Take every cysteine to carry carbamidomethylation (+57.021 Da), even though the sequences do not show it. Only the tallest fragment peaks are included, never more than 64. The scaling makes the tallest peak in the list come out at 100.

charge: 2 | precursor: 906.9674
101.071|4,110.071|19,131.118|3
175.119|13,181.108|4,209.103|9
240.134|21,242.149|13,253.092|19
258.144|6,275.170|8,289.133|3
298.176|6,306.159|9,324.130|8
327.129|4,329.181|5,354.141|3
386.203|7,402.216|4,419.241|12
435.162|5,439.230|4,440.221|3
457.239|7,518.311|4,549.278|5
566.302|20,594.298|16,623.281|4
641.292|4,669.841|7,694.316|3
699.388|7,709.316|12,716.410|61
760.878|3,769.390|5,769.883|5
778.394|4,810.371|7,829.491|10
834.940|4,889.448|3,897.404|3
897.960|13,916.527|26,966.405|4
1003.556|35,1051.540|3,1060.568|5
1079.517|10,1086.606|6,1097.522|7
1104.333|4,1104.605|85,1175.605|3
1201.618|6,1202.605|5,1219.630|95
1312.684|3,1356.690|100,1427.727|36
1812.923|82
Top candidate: GSLQAHDTSSLPTVIMR
Probability correct: 0.99
Modifications: none; Precursor error: +0.1 ppm; Share of listed intensity explained: 91%; Bonds covered: 14 of 16; Neutral mass: 1811.920 Da
Peak identities: {"Imm-Q": 101.071, "Imm-H": 110.071, "y(1)": 175.119, "internal AH-CO": 181.108, "internal AH": 209.103, "b(3)-H2O": 240.134, "internal LQ": 242.149, "internal HD": 253.092, "b(3)": 258.144, "y(2)-NH3": 289.133, "internal SLP": 298.176, "y(2)": 306.159, "internal AHD": 324.130, "internal SLQ": 329.181, "internal HDT": 354.141, "b(4)": 386.203, "y(3)-NH3": 402.216, "y(3)": 419.241, "b(5)-H2O": 439.230, "b(5)": 457.239, "y(4)": 518.311, "a(6)": 566.302, "b(6)": 594.298, "y(12)-H2O++": 669.841, "y(6)-NH3": 699.388, "y(6)": 716.410, "y(14)-H2O++": 769.390, "y(14)-NH3++": 769.883, "y(14)++": 778.394, "b(8)": 810.371, "y(7)": 829.491, "y(15)++": 834.940, "b(9)": 897.404, "p-H2O++": 897.960, "y(8)": 916.527, "y(9)": 1003.556, "b(11)-H2O": 1079.517, "b(11)": 1097.522, "y(10)": 1104.605, "y(11)-H2O": 1201.618, "y(11)-NH3": 1202.605, "y(11)": 1219.630, "y(12)": 1356.690, "y(13)": 1427.727, "p": 1812.923}

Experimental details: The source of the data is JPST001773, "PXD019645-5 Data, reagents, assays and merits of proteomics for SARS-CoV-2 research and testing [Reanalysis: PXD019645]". Cell lysate digested and fractionated offline (about 48 fractions); fractions analysed by LC-MS/MS on an Orbitrap Fusion Lumos, processed with MaxQuant. Protein cleavage by trypsin. Mass spectrometer: Orbitrap Fusion Lumos.